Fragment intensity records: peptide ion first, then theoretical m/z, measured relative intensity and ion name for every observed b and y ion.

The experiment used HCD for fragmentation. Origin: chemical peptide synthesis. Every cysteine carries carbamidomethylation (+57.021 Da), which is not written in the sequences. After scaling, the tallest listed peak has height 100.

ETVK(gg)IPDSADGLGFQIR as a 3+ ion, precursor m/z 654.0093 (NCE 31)
m/z 175.119 I 7 y1;
m/z 231.098 I 5 b2;
m/z 288.203 I 4 y2;
m/z 367.221 I 2 y6++;
m/z 416.262 I 8 y3;
m/z 453.246 I 2 y8++;
m/z 563.330 I 17 y4;
m/z 572.304 I 4 b4;
m/z 614.296 I 1 b11++;
m/z 620.352 I 100 y5;
m/z 638.320 I 26 y12++;
m/z 685.388 I 6 b5;
m/z 694.862 I 6 y13++;
m/z 733.436 I 11 y6;
m/z 790.457 I 31 y7;
m/z 905.484 I 31 y8;
m/z 976.521 I 6 y9;
m/z 1063.553 I 9 y10;
m/z 1178.580 I 4 y11;
m/z 1227.585 I 2 b11;
m/z 1275.633 I 17 y12;
m/z 1388.717 I 2 y13

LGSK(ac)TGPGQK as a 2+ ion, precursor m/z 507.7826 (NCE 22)
m/z 147.113 I 19 y1;
m/z 171.113 I 22 b2;
m/z 258.145 I 16 b3;
m/z 275.171 I 7 y2;
m/z 332.193 I 4 y3;
m/z 379.214 I 9 y7++;
m/z 422.730 I 100 y8++;
m/z 428.250 I 22 b4;
m/z 429.246 I 28 y4;
m/z 451.241 I 52 y9++;
m/z 486.267 I 66 y5;
m/z 529.298 I 15 b5;
m/z 586.320 I 8 b6;
m/z 587.315 I 77 y6;
m/z 740.394 I 3 b8;
m/z 757.420 I 18 y7;
m/z 844.452 I 29 y8;
m/z 868.452 I 11 b9;
m/z 901.474 I 42 y9

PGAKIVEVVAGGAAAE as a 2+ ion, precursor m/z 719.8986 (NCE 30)
m/z 148.060 I 62 y1;
m/z 155.081 I 9 b2;
m/z 219.098 I 84 y2;
m/z 226.119 I 23 b3;
m/z 290.135 I 32 y3;
m/z 354.214 I 24 b4;
m/z 361.172 I 12 y4;
m/z 397.742 I 10 b8++;
m/z 418.193 I 5 y5;
m/z 447.276 I 35 b9++;
m/z 467.298 I 20 b5;
m/z 475.215 I 26 y6;
m/z 482.795 I 23 b10++;
m/z 511.306 I 26 b11++;
m/z 539.816 I 100 b12++;
m/z 546.252 I 29 y7;
m/z 566.366 I 38 b6;
m/z 575.335 I 92 b13++;
m/z 610.854 I 36 b14++;
m/z 645.320 I 13 y8;
m/z 695.409 I 41 b7;
m/z 744.389 I 8 y9;
m/z 794.477 I 97 b8;
m/z 893.545 I 90 b9;
m/z 964.583 I 56 b10;
m/z 1021.604 I 17 b11;
m/z 1078.625 I 25 b12;
m/z 1149.663 I 41 b13;
m/z 1220.700 I 34 b14

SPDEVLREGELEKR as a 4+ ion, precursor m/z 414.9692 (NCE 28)
m/z 152.111 I 1 y2++;
m/z 175.119 I 15 y1;
m/z 185.092 I 22 b2;
m/z 273.174 I 21 y4++;
m/z 300.119 I 3 b3;
m/z 303.214 I 20 y2;
m/z 366.206 I 4 y6++;
m/z 377.216 I 2 y9+++;
m/z 410.238 I 13 y10+++;
m/z 430.727 I 2 y7++;
m/z 432.257 I 22 y3;
m/z 453.253 I 14 y11+++;
m/z 491.595 I 90 y12+++;
m/z 494.919 I 5 b13+++;
m/z 508.778 I 14 y8++;
m/z 523.946 I 100 y13+++;
m/z 545.341 I 11 y4;
m/z 565.320 I 70 y9++;
m/z 614.854 I 97 y10++;
m/z 674.383 I 2 y5;
m/z 679.375 I 41 y11++;
m/z 731.405 I 5 y6;
m/z 736.889 I 57 y12++;
m/z 860.447 I 2 y7

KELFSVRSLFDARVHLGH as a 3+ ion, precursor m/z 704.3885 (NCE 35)
m/z 156.077 I 100 y1;
m/z 213.098 I 10 y2;
m/z 258.145 I 3 b2;
m/z 326.182 I 4 y3;
m/z 371.229 I 2 b3;
m/z 395.228 I 13 y7++;
m/z 518.297 I 2 b4;
m/z 704.398 I 34 b6;
m/z 775.428 I 3 b13++;
m/z 789.448 I 6 y7;
m/z 870.968 I 7 y15++;
m/z 893.492 I 4 b15++;
m/z 927.510 I 14 y16++;
m/z 950.034 I 3 b16++;
m/z 978.544 I 7 b17++;
m/z 992.032 I 12 y17++;
m/z 1322.710 I 3 b11

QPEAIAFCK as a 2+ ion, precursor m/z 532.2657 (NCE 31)
m/z 147.113 I 39 y1;
m/z 226.119 I 6 b2;
m/z 307.143 I 55 y2;
m/z 454.212 I 38 y3;
m/z 468.236 I 7 y8++;
m/z 525.249 I 100 y4;
m/z 638.333 I 36 y5;
m/z 709.370 I 24 y6;
m/z 838.413 I 31 y7;
m/z 917.419 I 3 b8;
m/z 935.466 I 4 y8

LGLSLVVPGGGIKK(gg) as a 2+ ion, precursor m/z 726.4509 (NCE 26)
m/z 261.156 I 3 y1;
m/z 284.197 I 1 b3;
m/z 371.229 I 5 b4;
m/z 389.251 I 3 y2;
m/z 484.313 I 6 b5;
m/z 559.356 I 1 y4;
m/z 583.381 I 17 b6;
m/z 584.856 I 2 y11++;
m/z 616.378 I 1 y5;
m/z 669.909 I 2 y13++;
m/z 673.399 I 3 y6;
m/z 682.450 I 19 b7;
m/z 770.452 I 100 y7;
m/z 869.520 I 34 y8;
m/z 968.589 I 23 y9;
m/z 1081.673 I 5 y10;
m/z 1168.705 I 5 y11

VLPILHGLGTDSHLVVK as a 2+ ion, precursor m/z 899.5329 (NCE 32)
m/z 147.113 I 9 y1;
m/z 213.160 I 18 b2;
m/z 246.181 I 15 y2;
m/z 310.213 I 22 b3;
m/z 345.250 I 14 y3;
m/z 423.297 I 18 b4;
m/z 458.334 I 12 y4;
m/z 536.381 I 12 b5;
m/z 595.393 I 4 y5;
m/z 631.846 I 29 y12++;
m/z 670.870 I 56 b13++;
m/z 673.440 I 14 b6;
m/z 682.425 I 16 y6;
m/z 688.388 I 16 y13++;
m/z 727.412 I 27 b14++;
m/z 730.461 I 9 b7;
m/z 776.946 I 18 b15++;
m/z 793.457 I 100 y15++;
m/z 826.480 I 8 b16++;
m/z 843.545 I 6 b8;
m/z 849.999 I 9 y16++;
m/z 955.521 I 18 y9;
m/z 1068.605 I 13 y10;
m/z 1125.626 I 55 y11;
m/z 1262.685 I 54 y12;
m/z 1340.732 I 9 b13;
m/z 1375.769 I 15 y13;
m/z 1488.853 I 4 y14;
m/z 1585.906 I 11 y15

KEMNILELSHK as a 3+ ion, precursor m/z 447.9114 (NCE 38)
m/z 147.113 I 20 y1;
m/z 258.145 I 20 b2;
m/z 284.172 I 97 y2;
m/z 307.169 I 3 y5++;
m/z 371.204 I 73 y3;
m/z 389.185 I 27 b3;
m/z 484.288 I 53 y4;
m/z 503.228 I 60 b4;
m/z 598.311 I 15 b10++;
m/z 613.330 I 98 y5;
m/z 616.312 I 100 b5;
m/z 726.414 I 35 y6;
m/z 729.396 I 3 b6;
m/z 858.439 I 2 b7

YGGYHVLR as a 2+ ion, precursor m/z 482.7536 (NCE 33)
m/z 175.119 I 98 y1;
m/z 221.092 I 55 b2;
m/z 262.669 I 61 y4++;
m/z 278.114 I 62 b3;
m/z 288.203 I 56 y2;
m/z 344.200 I 16 y5++;
m/z 372.711 I 27 y6++;
m/z 387.271 I 76 y3;
m/z 401.222 I 57 y7++;
m/z 524.330 I 100 y4;
m/z 578.236 I 9 b5;
m/z 677.304 I 5 b6;
m/z 687.394 I 14 y5;
m/z 744.415 I 30 y6;
m/z 801.437 I 56 y7

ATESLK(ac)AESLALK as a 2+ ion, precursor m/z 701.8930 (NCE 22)
m/z 147.113 I 24 y1;
m/z 173.092 I 13 b2;
m/z 260.197 I 17 y2;
m/z 302.135 I 9 b3;
m/z 331.234 I 22 y3;
m/z 389.167 I 15 b4;
m/z 444.318 I 12 y4;
m/z 451.271 I 5 y8++;
m/z 502.251 I 22 b5;
m/z 507.813 I 7 y9++;
m/z 531.350 I 24 y5;
m/z 551.329 I 14 y10++;
m/z 615.851 I 45 y11++;
m/z 660.393 I 35 y6;
m/z 666.374 I 14 y12++;
m/z 672.356 I 31 b6;
m/z 731.430 I 95 y7;
m/z 743.393 I 16 b7;
m/z 872.436 I 12 b8;
m/z 901.535 I 100 y8;
m/z 959.468 I 3 b9;
m/z 1014.619 I 28 y9;
m/z 1072.552 I 5 b10;
m/z 1101.651 I 56 y10;
m/z 1143.589 I 12 b11;
m/z 1230.694 I 16 y11;
m/z 1256.673 I 16 b12

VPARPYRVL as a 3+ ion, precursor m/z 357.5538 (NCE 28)
m/z 132.102 I 2 y1;
m/z 402.248 I 1 y6++;
m/z 437.767 I 22 y7++;
m/z 486.293 I 100 y8++;
m/z 647.388 I 5 y5

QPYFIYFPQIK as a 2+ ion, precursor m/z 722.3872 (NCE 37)
m/z 147.113 I 17 y1;
m/z 226.119 I 69 b2;
m/z 260.197 I 23 y2;
m/z 388.255 I 5 y3;
m/z 389.182 I 3 b3;
m/z 485.308 I 100 y4;
m/z 536.250 I 4 b4;
m/z 649.334 I 3 b5;
m/z 795.440 I 17 y6;
m/z 908.524 I 7 y7;
m/z 1055.592 I 4 y8;
m/z 1218.656 I 2 y9

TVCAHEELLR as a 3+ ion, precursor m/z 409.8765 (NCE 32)
m/z 175.119 I 31 y1;
m/z 201.123 I 10 b2;
m/z 288.203 I 9 y2;
m/z 398.719 I 100 y6++;
m/z 401.287 I 16 y3;
m/z 434.238 I 18 y7++;
m/z 514.253 I 51 y8++;
m/z 530.330 I 38 y4;
m/z 563.787 I 8 y9++;
m/z 659.372 I 81 y5;
m/z 796.431 I 46 y6;
m/z 867.468 I 20 y7;
m/z 1027.499 I 3 y8